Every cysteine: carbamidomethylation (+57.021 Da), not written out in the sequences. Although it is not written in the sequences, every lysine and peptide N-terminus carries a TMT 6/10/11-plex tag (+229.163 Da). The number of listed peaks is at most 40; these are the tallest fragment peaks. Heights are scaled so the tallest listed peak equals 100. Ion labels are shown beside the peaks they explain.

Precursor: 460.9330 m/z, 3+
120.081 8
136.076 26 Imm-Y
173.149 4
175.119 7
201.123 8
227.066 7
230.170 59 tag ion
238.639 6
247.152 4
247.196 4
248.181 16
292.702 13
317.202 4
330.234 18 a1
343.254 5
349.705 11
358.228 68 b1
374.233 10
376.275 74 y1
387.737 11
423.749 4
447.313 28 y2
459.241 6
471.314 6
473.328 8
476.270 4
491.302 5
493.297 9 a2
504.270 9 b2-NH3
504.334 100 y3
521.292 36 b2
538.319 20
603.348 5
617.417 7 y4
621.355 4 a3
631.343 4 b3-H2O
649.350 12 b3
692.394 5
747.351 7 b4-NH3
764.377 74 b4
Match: QYQDLGAK [confident]
Molecular formula: C56[13C]8H103N13[15N]2O18; Calculated mass: 1379.7815 Da; Precursor mass error: -3.1 ppm; Share of listed intensity explained: 75%; Bond coverage: 7 of 7; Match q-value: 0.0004; Source protein: Mitochondrial inner membrane m-AAA protease component AFG3L2 (AFG3L2, Q9Y4W6); Protein positions: 332-339; Organism: Homo sapiens; Neutral mass: 1379.777 Da

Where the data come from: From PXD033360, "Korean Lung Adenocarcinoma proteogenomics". The analysed material came from Homo sapiens. Recorded for this sample: material: lung tissue; clinical group: never-smoker lung adenocarcinoma without EGFR or ALK alteration; extract: tryptic peptides, high-pH reversed-phase fraction, global proteome; fraction: 16. Enzyme: trypsin. The fragmentation method was HCD, and the measurements were made on Q Exactive.